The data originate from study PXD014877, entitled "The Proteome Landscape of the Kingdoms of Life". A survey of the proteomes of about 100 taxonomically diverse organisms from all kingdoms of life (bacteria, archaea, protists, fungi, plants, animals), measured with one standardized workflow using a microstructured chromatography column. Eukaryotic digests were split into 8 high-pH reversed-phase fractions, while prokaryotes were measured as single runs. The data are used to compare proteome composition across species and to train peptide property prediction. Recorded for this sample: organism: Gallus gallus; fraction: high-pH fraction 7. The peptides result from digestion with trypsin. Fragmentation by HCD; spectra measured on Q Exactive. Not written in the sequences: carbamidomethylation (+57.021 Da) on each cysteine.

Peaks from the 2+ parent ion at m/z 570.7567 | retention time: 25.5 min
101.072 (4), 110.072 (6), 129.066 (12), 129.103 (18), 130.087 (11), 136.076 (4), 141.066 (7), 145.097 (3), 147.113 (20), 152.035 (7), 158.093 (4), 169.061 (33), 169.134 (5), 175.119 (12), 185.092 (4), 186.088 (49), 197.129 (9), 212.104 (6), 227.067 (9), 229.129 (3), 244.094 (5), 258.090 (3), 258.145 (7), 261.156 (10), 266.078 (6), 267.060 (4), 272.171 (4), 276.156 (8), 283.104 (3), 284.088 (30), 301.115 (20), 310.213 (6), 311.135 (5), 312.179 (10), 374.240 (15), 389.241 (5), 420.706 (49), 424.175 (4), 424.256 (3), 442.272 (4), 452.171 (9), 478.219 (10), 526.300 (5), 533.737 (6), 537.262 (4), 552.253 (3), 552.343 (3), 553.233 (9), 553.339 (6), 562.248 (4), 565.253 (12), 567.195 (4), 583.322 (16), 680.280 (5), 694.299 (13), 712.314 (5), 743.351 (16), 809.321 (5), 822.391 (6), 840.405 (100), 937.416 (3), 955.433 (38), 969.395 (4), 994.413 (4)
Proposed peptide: GQDPCGHLEK [99%]
Molecular formula: C46H73N15O17S
Monoisotopic mass: 1139.5030 Da
Mass error: -3.6 ppm
Bond coverage: 8 of 9
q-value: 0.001
Protein match: Nonsense-mediated mRNA decay factor SMG8 (GDPD1, A0A8V1AQ98)
Taxon: Gallus gallus
Measured neutral mass: 1139.499 Da
Ions assigned:
147.113  y1
276.156  y2
389.241  y3
526.300  y4
583.322  y5
743.351  y6
840.405  y7
420.706  y7^2+
955.433  y8
478.219  y8^2+
186.088  b2
301.115  b3
994.413  b9
129.103  y1-H2O
130.087  y1-NH3
258.145  y2-H2O
822.391  y7-H2O
937.416  y8-H2O
533.737  y9-NH3^2+
169.061  b2-NH3
283.104  b3-H2O
284.088  b3-NH3
158.093  a2
562.248  precursor-NH3^2+
244.094  int. QD
258.090  int. PC
452.171  int. PCGH
565.253  int. PCGHL
694.299  int. PCGHLE
101.072  immonium Q
110.072  immonium H